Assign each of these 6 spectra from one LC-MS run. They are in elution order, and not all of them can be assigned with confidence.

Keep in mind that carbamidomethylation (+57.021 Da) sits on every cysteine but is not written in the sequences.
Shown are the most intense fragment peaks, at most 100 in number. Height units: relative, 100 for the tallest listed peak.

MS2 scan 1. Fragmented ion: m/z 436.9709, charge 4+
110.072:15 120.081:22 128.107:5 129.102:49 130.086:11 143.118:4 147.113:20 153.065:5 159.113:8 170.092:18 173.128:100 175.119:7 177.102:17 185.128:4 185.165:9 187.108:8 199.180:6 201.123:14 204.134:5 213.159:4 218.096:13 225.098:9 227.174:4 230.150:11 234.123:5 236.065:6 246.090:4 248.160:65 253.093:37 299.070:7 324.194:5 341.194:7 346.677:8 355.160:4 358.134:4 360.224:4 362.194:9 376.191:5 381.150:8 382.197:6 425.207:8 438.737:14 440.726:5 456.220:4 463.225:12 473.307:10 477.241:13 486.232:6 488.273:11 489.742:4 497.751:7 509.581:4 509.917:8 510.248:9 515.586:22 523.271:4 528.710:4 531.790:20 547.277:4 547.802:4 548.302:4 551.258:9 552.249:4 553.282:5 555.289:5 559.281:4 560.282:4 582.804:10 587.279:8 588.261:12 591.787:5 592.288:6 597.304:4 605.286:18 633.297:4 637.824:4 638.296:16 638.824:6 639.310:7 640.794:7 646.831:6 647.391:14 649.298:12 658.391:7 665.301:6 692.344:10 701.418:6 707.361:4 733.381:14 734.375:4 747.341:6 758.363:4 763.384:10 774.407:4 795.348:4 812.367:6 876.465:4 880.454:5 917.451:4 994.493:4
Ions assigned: 147.113: y1 | 248.160: y2 | 605.286: y5 | 733.381: y6 | 880.454: y7 | 440.726: y7++ | 994.493: y8 | 497.751: y8++ | 582.804: y10++ | 646.831: y11++ | 477.241: y12+++ | 515.586: y13+++ | 553.282: y14+++ | 201.123: b2 | 638.296: b6 | 376.191: b7++ | 129.102: y1-H2O | 130.086: y1-NH3 | 230.150: y2-H2O | 587.279: y5-H2O | 588.261: y5-NH3 | 637.824: y11-H2O++ | 173.128: a2 | 225.098: int DH-CO | 253.093: int DH | 358.134: int QND | 381.150: int DHQ | 486.232: int KQND | 110.072: imm. H | 120.081: imm. F
Hits: {"SLDHQGINFKQNDTK": "leaning", "SLDHQAVNFKQNDTK": "doubtful"}

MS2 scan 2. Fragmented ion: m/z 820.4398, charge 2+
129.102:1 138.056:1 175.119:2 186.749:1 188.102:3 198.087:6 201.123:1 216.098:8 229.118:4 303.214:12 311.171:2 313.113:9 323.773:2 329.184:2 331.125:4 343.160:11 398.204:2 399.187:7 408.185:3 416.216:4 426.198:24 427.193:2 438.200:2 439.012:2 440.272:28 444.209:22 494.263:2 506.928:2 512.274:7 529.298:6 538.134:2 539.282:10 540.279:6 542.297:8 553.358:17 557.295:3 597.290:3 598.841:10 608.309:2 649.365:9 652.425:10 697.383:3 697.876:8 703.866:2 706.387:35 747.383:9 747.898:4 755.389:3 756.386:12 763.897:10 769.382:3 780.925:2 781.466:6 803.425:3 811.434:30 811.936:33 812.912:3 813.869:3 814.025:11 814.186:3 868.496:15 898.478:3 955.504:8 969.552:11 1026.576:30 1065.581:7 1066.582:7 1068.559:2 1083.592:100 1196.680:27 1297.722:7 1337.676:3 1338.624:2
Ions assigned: 303.214: y2 | 440.272: y3 | 553.358: y4 | 652.425: y5 | 781.466: y6 | 868.496: y7 | 969.552: y8 | 1026.576: y9 | 1083.592: y10 | 542.297: y10++ | 1196.680: y11 | 598.841: y11++ | 1297.722: y12 | 649.365: y12++ | 706.387: y13++ | 763.897: y14++ | 229.118: b2 | 343.160: b3 | 444.209: b4 | 557.295: b5 | 1337.676: b13 | 747.383: b14++ | 129.102: y1-H2O | 1065.581: y10-H2O | 697.383: y13-H2O++ | 697.876: y13-NH3++ | 755.389: y14-NH3++ | 426.198: b4-H2O | 539.282: b5-H2O | 597.290: b6-NH3 | 201.123: a2 | 416.216: a4 | 529.298: a5 | 811.434: precursor-H2O++ | 811.936: precursor-NH3++ | 188.102: int NT-CO | 198.087: int NT-H2O | 216.098: int NT | 311.171: int NTL-H2O | 313.113: int DNT-H2O | 329.184: int NTL | 331.125: int DNT | 1066.582: y10-H2O iso1
Hits: {"LDNTLGGTSEVIHRK": "confident"}
Chemical formula: C69H118N22O24
Explained intensity: 84%
Protein match: Paired amphipathic helix protein Sin3a (SIN3A, Q96ST3)
Residues whose order the peaks leave open: none

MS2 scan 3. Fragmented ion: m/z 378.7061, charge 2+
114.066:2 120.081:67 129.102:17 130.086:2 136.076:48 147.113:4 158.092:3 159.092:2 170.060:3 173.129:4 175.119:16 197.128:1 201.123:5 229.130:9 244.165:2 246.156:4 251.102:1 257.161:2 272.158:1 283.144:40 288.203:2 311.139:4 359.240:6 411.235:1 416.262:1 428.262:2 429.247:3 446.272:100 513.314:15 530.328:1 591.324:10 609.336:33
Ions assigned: 175.119: y1 | 246.156: y2 | 359.240: y3 | 446.272: y4 | 609.336: y5 | 311.139: b2 | 158.092: y1-NH3 | 229.130: y2-NH3 | 428.262: y4-H2O | 429.247: y4-NH3 | 591.324: y5-H2O | 283.144: a2 | 173.129: int SI-CO | 201.123: int SI | 251.102: int YS | 272.158: int SIA | 120.081: imm. F | 136.076: imm. Y
Hits: {"FYSIAR": "confident"}
Chemical formula: C36H53N9O9
Explained intensity: 87%
Protein match: AT-rich interactive domain-containing protein 4A (ARID4A, P29374)
Residues whose order the peaks leave open: none

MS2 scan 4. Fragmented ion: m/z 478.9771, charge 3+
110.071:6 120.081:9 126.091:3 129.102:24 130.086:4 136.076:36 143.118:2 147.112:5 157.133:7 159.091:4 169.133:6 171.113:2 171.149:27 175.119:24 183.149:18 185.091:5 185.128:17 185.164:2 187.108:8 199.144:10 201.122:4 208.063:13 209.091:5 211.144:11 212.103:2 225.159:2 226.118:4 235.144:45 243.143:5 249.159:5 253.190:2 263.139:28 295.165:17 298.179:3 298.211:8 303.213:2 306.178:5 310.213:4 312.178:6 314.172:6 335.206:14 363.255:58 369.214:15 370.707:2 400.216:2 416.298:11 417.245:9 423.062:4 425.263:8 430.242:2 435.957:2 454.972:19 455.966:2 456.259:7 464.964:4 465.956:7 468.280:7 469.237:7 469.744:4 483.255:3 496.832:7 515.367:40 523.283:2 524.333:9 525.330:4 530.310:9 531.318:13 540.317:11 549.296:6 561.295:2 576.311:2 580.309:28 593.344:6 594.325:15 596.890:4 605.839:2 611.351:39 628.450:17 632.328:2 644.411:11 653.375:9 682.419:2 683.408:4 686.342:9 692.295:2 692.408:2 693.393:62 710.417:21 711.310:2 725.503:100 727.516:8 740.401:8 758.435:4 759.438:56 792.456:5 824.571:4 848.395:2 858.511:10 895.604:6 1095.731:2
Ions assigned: 175.119: y1 | 303.213: y2 | 416.298: y3 | 515.367: y4 | 628.450: y5 | 725.503: y6 | 363.255: y6++ | 824.571: y7 | 895.604: y8 | 1095.731: y10 | 596.890: y11++ | 243.143: b2 | 540.317: b5 | 611.351: b6 | 306.178: b6++ | 710.417: b7 | 226.118: b2-NH3 | 523.283: b5-NH3 | 593.344: b6-H2O | 594.325: b6-NH3 | 692.408: b7-H2O | 693.393: b7-NH3 | 682.419: a7 | 310.213: int VPI | 369.214: int PSIA | 468.280: int PSIAV
Hits: {"KNPSIAVPIVLKR": "confident"}
Chemical formula: C66H119N19O16
Explained intensity: 42%
Protein match: Paired amphipathic helix protein Sin3a (SIN3A, Q96ST3)
Residues whose order the peaks leave open: K1-N2, S4-I5

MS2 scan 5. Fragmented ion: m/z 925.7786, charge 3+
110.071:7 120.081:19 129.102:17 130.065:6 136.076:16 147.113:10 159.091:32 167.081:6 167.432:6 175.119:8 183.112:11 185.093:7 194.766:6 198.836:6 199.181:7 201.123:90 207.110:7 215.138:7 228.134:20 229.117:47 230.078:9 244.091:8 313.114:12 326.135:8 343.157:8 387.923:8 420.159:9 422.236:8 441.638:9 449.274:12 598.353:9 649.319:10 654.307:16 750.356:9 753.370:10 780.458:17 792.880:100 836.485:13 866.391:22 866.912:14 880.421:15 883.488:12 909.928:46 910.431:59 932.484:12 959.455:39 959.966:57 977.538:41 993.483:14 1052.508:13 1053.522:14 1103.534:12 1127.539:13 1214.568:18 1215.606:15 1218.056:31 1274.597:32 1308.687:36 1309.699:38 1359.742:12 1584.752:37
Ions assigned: 147.113: y1 | 449.274: y4 | 883.488: y8 | 1127.539: y10 | 1214.568: y11 | 1584.752: y14 | 792.880: y14++ | 909.928: y16++ | 959.455: y17++ | 1052.508: y18++ | 229.117: b2 | 129.102: y1-H2O | 654.307: b6-H2O | 201.123: a2 | 167.081: int PS-H2O | 185.093: int PS | 228.134: int LN | 230.078: int ND | 120.081: imm. F | 159.091: imm. W | 910.431: y16++ iso1 | 959.966: y17++ iso1
Hits: {"EVLNDTWVSFPSWSEDSTFVSSKK": "fairly confident"}
Chemical formula: C126H183N29O42
Explained intensity: 56%
Protein match: Paired amphipathic helix protein Sin3a (SIN3A, Q96ST3)
Residues whose order the peaks leave open: E1-V2, L3-T6, S9-F10, P11-W13, E15-D16, S17-V20, S21-K23

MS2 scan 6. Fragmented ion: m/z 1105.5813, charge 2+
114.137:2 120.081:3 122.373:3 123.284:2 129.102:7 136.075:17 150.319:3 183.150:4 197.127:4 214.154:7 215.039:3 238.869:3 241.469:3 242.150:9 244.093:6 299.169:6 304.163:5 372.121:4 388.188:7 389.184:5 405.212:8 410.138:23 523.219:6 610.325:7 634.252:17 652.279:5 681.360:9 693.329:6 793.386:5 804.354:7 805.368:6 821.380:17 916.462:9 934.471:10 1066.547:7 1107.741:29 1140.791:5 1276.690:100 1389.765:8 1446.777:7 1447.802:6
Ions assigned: 610.325: y5 | 681.360: y6 | 1066.547: y10 | 1276.690: y12 | 1389.765: y13 | 1446.777: y14 | 242.150: b2 | 405.212: b3 | 821.380: b7 | 934.471: b8 | 129.102: y1-H2O | 388.188: b3-NH3 | 634.252: b5-NH3 | 804.354: b7-NH3 | 916.462: b8-H2O | 214.154: a2 | 793.386: a7 | 410.138: int YMD | 523.219: int IYMD | 136.075: imm. Y
Hits: {"QIYMDLGIPILNSAASYNVK": "fairly confident"}
Chemical formula: C100H160N24O30S
Explained intensity: 71%
Protein match: AT-rich interactive domain-containing protein 4A (ARID4A, P29374)
Residues whose order the peaks leave open: Q1-I2, M4-L6, P9-I10, L11-A14, S16-K20

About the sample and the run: Taxon: Homo sapiens. Protease for the digest: trypsin. Spectra were acquired by HCD fragmentation.